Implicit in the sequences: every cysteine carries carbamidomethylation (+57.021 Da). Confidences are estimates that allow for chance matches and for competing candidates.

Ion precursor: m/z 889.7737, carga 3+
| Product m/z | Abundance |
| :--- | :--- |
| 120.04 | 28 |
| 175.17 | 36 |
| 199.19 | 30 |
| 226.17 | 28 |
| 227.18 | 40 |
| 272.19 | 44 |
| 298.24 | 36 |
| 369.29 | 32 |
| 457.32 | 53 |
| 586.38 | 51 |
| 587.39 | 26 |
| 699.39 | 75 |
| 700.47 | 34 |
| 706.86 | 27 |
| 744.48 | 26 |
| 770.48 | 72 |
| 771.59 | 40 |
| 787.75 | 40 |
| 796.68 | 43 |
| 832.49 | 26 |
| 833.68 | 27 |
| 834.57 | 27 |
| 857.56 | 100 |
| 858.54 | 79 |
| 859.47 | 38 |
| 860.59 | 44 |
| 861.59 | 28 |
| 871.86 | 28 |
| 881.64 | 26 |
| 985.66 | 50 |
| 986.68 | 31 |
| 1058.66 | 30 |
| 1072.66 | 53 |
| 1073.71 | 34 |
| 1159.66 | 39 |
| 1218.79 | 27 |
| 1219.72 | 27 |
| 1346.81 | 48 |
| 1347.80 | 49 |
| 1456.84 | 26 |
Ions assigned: 120.04: F immonium; 175.17: y1; 199.19: a2; 227.18: b2; 272.19: y2; 298.24: b3; 369.29: b4; 457.32: y4; 586.38: y5; 587.39: y5 iso1; 699.39: y6; 700.47: y6 iso1; 770.48: y7; 771.59: y7 iso1; 796.68: y15^2+; 832.49: a8; 857.56: y8; 860.59: b8; 861.59: b8 iso1; 985.66: y9; 986.68: y9 iso1; 1058.66: b10-H2O; 1072.66: y10; 1073.71: y10 iso1; 1159.66: y11; 1347.80: y13
Peptide call: LLAAFSWASEPFSTSSQSALENAPR
Certainty: 0.99
Monoisotopic mass: 2666.2976 Da
Intensity explained: 70%
Bond coverage: 16 of 24
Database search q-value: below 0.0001
From protein: Diaminopimelate decarboxylase (TGME49_278740, S8EW98)
Precursor neutral mass: 2666.299 Da
Stretches of unproven order: F5-A8, S9-E10, P11-F12, S13-T14, N22-A23

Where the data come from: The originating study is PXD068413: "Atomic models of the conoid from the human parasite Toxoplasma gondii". The sample was sourced from Toxoplasma gondii. For digestion, trypsin was used. Instrument used: Orbitrap Eclipse. The fragment scans are low resolution (about ±0.5 m/z).